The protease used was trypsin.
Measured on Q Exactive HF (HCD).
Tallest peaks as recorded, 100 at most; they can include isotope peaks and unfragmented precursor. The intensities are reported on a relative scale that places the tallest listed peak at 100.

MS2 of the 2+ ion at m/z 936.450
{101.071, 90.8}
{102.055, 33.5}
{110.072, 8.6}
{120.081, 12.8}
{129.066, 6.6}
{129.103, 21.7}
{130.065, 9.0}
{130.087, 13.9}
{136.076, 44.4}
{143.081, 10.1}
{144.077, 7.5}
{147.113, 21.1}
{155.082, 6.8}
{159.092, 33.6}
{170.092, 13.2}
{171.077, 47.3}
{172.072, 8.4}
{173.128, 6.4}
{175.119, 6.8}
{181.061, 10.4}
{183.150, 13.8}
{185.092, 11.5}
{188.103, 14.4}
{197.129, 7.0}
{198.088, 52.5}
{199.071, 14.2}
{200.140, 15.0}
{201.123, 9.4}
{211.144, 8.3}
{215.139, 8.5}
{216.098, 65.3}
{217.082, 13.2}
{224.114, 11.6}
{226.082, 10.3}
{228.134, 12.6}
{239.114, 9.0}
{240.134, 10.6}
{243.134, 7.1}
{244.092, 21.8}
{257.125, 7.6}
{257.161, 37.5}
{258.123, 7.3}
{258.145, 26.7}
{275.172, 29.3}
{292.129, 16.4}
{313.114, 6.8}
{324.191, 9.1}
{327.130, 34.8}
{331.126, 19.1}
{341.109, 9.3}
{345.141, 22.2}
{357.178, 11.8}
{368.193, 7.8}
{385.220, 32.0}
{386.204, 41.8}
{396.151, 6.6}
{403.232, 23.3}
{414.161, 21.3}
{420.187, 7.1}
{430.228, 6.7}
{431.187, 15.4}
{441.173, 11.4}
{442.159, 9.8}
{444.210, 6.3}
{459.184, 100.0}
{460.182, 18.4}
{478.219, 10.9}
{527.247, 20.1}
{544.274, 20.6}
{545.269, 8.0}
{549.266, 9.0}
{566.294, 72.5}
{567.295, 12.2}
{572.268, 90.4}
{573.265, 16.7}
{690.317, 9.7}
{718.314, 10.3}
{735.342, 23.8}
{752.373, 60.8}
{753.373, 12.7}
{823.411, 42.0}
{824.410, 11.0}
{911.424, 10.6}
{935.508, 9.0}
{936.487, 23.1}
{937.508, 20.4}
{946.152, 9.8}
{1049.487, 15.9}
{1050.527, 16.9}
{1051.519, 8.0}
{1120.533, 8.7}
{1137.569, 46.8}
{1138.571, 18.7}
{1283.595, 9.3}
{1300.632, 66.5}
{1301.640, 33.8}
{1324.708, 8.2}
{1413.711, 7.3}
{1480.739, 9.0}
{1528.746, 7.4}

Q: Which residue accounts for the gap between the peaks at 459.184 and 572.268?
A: Gap 113.084: leucine or isoleucine (L/I), residue mass 113.084.

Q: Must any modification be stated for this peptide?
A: Yes. Reportable: carbamidomethylation on the N-terminus.

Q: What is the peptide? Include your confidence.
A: (+57.02)-ASENIYSNLAWYQQK
Assignment confidence: 85%

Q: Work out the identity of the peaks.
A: y1 = 147.113, y2 = 275.172, y3 = 403.232, y4 = 566.294, y5 = 752.373, y6 = 823.411, y9 = 1137.569, y10 = 1300.632, y11 = 1413.711, b1 = 129.066, b2 = 216.098, b3 = 345.141, b4 = 459.184, b5 = 572.268, b9 = 1049.487, b10 = 1120.533, y1-H2O = 129.103, y1-NH3 = 130.087, y2-H2O = 257.161, y2-NH3 = 258.145, y3-H2O = 385.220, y3-NH3 = 386.204, y4-NH3 = 549.266, y10-NH3 = 1283.595, b2-H2O = 198.088, b3-H2O = 327.130, b4-H2O = 441.173, b4-NH3 = 442.159, a1 = 101.071, a2 = 188.103, a4 = 431.187, a5 = 544.274, int SE-H2O = 199.071, int NI-CO = 200.140, int SE = 217.082, int EN-H2O = 226.082, int NI = 228.134, int EN = 244.092, int QQ = 257.125, int AW = 258.123, int YQ = 292.129, int SEN-H2O = 313.114, int SEN = 331.126, int ENI = 357.178, int YQQ = 420.187, int SENI = 444.210, imm. E = 102.055, imm. Y = 136.076, imm. W = 159.092, y4 13C = 567.295, y5 13C = 753.373, y6 13C = 824.410, y9 13C = 1138.571, y10 13C = 1301.640

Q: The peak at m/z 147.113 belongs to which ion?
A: The ion at m/z 147.113 is y1, corresponding to the last residue (K), charge 1+.

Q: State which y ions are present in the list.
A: y1, y2, y3, y4, y5, y6, y9, y10 and y11.